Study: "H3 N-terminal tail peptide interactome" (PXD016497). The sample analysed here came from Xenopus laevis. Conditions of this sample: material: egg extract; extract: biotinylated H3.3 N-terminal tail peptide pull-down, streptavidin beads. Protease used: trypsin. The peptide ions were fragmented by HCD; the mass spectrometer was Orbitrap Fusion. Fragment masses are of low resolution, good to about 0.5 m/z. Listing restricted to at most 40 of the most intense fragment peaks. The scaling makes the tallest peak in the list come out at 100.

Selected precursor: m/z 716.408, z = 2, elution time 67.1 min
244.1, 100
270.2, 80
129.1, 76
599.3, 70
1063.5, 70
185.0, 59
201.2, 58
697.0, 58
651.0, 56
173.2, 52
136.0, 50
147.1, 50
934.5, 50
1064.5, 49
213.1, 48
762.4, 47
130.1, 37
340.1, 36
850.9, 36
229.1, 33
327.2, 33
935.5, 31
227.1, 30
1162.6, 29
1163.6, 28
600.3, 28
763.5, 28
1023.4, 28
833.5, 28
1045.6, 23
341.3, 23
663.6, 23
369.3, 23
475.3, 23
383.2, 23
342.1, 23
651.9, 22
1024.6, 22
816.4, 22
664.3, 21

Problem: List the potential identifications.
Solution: GVLVETAYPEIIK (0.99)

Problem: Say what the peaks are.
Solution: 147.1 [y1], 762.4 [y6], 833.5 [y7], 934.5 [y8], 1063.5 [y9], 1162.6 [y10], 270.2 [b3], 369.3 [b4], 816.4 [y7-NH3], 1045.6 [y9-H2O], 129.1 [a2 or y1-H2O], 599.3 [y5 or b6], 136.0 [immonium Y], 763.5 [y6+i], 935.5 [y8+i], 1064.5 [y9+i]

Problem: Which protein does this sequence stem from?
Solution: Serine/threonine protein phosphatase 2A regulatory subunit (ppp2r5a.S, A9YWT2), residues 102 to 114.

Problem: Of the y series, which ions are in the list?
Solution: y1, y6, y7, y8, y9 and y10.